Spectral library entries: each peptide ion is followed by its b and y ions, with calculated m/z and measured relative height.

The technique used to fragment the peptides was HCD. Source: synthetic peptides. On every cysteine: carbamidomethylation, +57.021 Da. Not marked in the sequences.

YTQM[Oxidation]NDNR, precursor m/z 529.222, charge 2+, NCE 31
(289.162) 100 "y2"
(665.267) 78 "y5"
(518.232) 69 "y4"
(793.326) 61 "y6"
(894.373) 43 "y7"
(265.118) 43 "b2"
(175.119) 30 "y1"
(397.167) 21 "y6 2+"
(404.189) 9 "y3"
(540.212) 7 "b4"
(333.137) 2 "y5 2+"

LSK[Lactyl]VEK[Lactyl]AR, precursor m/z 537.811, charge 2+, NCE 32
(674.383) 100 "y5"
(575.315) 86 "y4"
(874.499) 43 "y6"
(961.531) 37 "y7"
(437.753) 25 "y6 2+"
(446.272) 25 "y3"
(288.161) 21 "y4 2+"
(401.239) 19 "b3"
(246.156) 18 "y2"
(201.123) 16 "b2"
(175.119) 13 "y1"
(481.269) 11 "y7 2+"
(500.308) 5 "b4"
(629.350) 3 "b5"

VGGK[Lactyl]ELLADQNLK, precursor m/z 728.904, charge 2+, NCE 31
(688.362) 100 "y6"
(914.531) 93 "y8"
(801.446) 86 "y7"
(1043.573) 75 "y9"
(599.309) 74 "b11 2+"
(543.277) 56 "b5"
(147.113) 51 "y1"
(617.325) 38 "y5"
(214.119) 32 "b3"
(374.240) 30 "y3"
(502.298) 25 "y4"
(840.483) 24 "b8"
(385.226) 23 "b7 2+"
(414.235) 19 "b4"
(260.197) 13 "y2"
(769.445) 11 "b7"
(1357.732) 11 "y12"
(622.348) 10 "y10 2+"
(955.509) 7 "b9"
(1300.711) 4 "y11"
(1197.611) 3 "b11"
(1243.689) 2 "y10"

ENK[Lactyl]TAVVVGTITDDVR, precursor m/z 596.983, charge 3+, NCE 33
(274.187) 100 "y2"
(605.289) 94 "y5"
(876.442) 85 "y8"
(715.362) 37 "b6"
(718.373) 31 "y6"
(819.421) 26 "y7"
(814.430) 23 "b7"
(975.511) 20 "y9"
(504.241) 18 "y4"
(389.214) 18 "y3"
(175.119) 17 "y1"
(616.294) 16 "b5"
(444.209) 9 "b3"
(407.719) 6 "b7 2+"
(913.499) 4 "b8"
(457.253) 4 "b8 2+"
(545.257) 3 "b4"
(1074.579) 3 "y10"
(358.185) 3 "b6 2+"
(244.093) 3 "b2"
(485.764) 2 "b9 2+"
(1071.568) 1 "b10"
(587.327) 1 "y11 2+"

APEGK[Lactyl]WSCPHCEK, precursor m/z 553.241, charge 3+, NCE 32
(169.097) 100 "b2"
(147.113) 68 "y1"
(298.140) 45 "b3"
(276.155) 37 "y2"
(555.277) 36 "b5"
(793.840) 27 "y12 2+"
(355.161) 6 "b4"
(828.389) 4 "b7"
(335.652) 3 "y5 2+"
(741.357) 3 "b6"
(278.142) 1 "b5 2+"

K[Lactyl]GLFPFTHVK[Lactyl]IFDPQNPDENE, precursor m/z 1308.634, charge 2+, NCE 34
(603.226) 100 "y5"
(371.229) 75 "b3"
(1299.710) 51 "b10"
(1674.889) 50 "b13"
(1099.594) 37 "b9"
(258.145) 31 "b2"
(942.380) 28 "y8"
(1000.525) 27 "b8"
(1412.794) 25 "b11"
(1559.862) 18 "b12"
(262.103) 14 "y2"
(717.269) 11 "y6"
(518.297) 8 "b4"

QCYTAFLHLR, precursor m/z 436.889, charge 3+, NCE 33
(175.119) 100 "y1"
(425.262) 76 "y3"
(288.203) 70 "y2"
(538.346) 68 "y4"
(685.414) 48 "y5"
(756.452) 46 "y6"
(857.499) 26 "y7"
(213.135) 20 "y3 2+"
(343.211) 20 "y5 2+"
(378.729) 14 "y6 2+"
(429.253) 12 "y7 2+"

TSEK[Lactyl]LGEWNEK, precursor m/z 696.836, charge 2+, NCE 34
(762.342) 100 "y6"
(875.426) 67 "y7"
(576.278) 33 "y4"
(390.198) 33 "y3"
(147.113) 29 "y1"
(1075.542) 25 "y8"
(189.087) 17 "b2"
(518.246) 16 "b4"
(276.155) 13 "y2"
(705.320) 10 "y5"
(1204.584) 9 "y9"
(559.262) 7 "b9 2+"
(318.130) 5 "b3"
(538.275) 4 "y8 2+"
(1291.616) 3 "y10"
(631.330) 2 "b5"
(646.312) 2 "y10 2+"

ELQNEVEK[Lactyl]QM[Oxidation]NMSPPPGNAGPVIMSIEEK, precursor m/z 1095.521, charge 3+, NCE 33
(818.424) 100 "y16 2+"
(769.898) 98 "y15 2+"
(1538.788) 43 "y15"
(1441.736) 40 "y14"
(1635.841) 36 "y16"
(1102.581) 34 "y10"
(605.314) 25 "y5"
(736.355) 24 "y6"
(276.155) 22 "y2"
(614.278) 19 "b5"
(1170.564) 17 "b9"
(147.113) 17 "y1"
(713.346) 17 "b6"
(849.439) 15 "y7"
(1173.618) 14 "y11"
(405.198) 14 "y3"
(1056.472) 13 "b18 2+"
(1045.560) 13 "y9"
(485.235) 11 "b4"

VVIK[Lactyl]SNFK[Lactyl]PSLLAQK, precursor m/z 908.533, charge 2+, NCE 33
(756.461) 100 "y7"
(1304.721) 50 "y11"
(199.144) 44 "b2"
(956.578) 21 "y8"
(346.208) 21 "y3"
(1217.689) 16 "y10"
(1504.837) 15 "y12"
(1103.646) 14 "y9"
(459.293) 14 "y4"
(147.113) 12 "y1"
(312.228) 9 "b3"
(275.171) 7 "y2"
(512.344) 6 "b4"
(1617.921) 6 "y13"

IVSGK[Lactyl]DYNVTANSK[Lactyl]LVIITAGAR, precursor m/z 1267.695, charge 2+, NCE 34
(1486.859) 100 "y14"
(475.262) 96 "y5"
(588.346) 91 "y6"
(701.430) 82 "y7"
(1314.774) 53 "y12"
(175.119) 50 "y1"
(1385.811) 46 "y13"
(800.499) 40 "y8"
(1200.731) 35 "y11"
(303.178) 31 "y3"
(374.215) 30 "y4"
(913.583) 27 "y9"
(1699.970) 25 "y16"
(1585.927) 23 "y15"
(672.356) 22 "b6"
(213.160) 16 "b2"
(1048.531) 15 "b9"
(989.534) 14 "y18 2+"
(1113.699) 14 "y10"
(949.463) 12 "b8"
(1863.033) 11 "y17"
(557.329) 8 "b5"
(835.420) 8 "b7"

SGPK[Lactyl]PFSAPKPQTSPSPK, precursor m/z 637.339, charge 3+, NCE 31
(734.893) 100 "y14 2+"
(145.061) 40 "b2"
(841.441) 30 "y8"
(442.230) 26 "b4"
(244.166) 21 "y2"
(1066.589) 20 "y10"
(147.113) 17 "y1"
(242.114) 11 "b3"
(1224.658) 11 "y12"
(834.951) 9 "y15 2+"
(612.833) 9 "y12 2+"
(421.224) 8 "y8 2+"
(533.798) 8 "y10 2+"
(428.250) 8 "y4"
(569.317) 5 "y11 2+"
(844.420) 4 "b8"
(883.478) 4 "y16 2+"
(515.282) 4 "y5"
(331.198) 4 "y3"
(1468.779) 4 "y14"
(387.195) 3 "b7 2+"
(1137.626) 3 "y11"
(258.145) 2 "y5 2+"
(911.989) 2 "y17 2+"
(969.536) 2 "y9"
(790.409) 1 "b15 2+"
(485.272) 1 "y9 2+"
(1371.727) 1 "y13"
(647.843) 1 "b12 2+"
(744.389) 1 "y7"
(270.145) 1 "b5 2+"

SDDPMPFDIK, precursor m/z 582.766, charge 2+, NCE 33
(619.345) 100 "y5"
(203.066) 44 "b2"
(847.438) 42 "y7"
(260.197) 29 "y2"
(318.093) 24 "b3"
(147.113) 21 "y1"
(750.385) 18 "y6"
(415.146) 10 "b4"
(375.224) 9 "y3"
(424.223) 8 "y7 2+"
(962.465) 7 "y8"
(522.292) 5 "y4"
(546.186) 2 "b5"
(310.176) 1 "y5 2+"
(1077.492) 1 "y9"